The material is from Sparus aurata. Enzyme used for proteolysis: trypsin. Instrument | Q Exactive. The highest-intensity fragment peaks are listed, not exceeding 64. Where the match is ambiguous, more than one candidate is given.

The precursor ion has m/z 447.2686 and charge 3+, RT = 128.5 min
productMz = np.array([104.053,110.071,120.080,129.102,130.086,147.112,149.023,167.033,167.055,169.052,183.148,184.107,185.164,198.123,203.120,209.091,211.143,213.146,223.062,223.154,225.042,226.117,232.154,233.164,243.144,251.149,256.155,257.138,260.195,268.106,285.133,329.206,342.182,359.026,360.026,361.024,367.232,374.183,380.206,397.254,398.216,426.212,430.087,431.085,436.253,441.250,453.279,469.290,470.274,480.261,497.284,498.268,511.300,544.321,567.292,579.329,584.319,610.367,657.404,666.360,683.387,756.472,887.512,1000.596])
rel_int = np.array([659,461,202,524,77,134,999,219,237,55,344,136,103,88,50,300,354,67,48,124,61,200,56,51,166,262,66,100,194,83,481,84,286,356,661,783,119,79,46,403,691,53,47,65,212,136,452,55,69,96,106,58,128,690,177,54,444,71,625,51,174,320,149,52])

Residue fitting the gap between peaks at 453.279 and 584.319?
The gap is 131.040, which matches methionine (M), residue mass 131.040.

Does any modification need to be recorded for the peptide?
Nope.

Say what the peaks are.
y1 +K	147.112
y2 +L	260.195
y3 +H	397.254
y4 +F	544.321
y5 +I	657.404
y5++	329.206
y6 +V	756.472
y7 +M	887.512
y8 +L	1000.596
b2 +NK	243.144
b4 +PL	453.279
b5 +M	584.319
b6 +V	683.387
y1-H2O	129.102
y1-NH3	130.086
b2-NH3	226.117
b4-NH3	436.253
b5-NH3	567.292
b6-NH3	666.360
int(PL-CO)	183.148
int(PL)	211.143
int(HL-CO)	223.154
int(HL)	251.149
int(FH-CO)	257.138
int(FH)	285.133
int(PLM)	342.182
int(IFH)	398.216
int(PLMV)	441.250
int(KPLM)	470.274
int(VIFH)	497.284
int(IFHL)	511.300
immonium M	104.053
immonium H	110.071
immonium F	120.080

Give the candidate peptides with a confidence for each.
NKPLMVIFHLK (prob. 99%)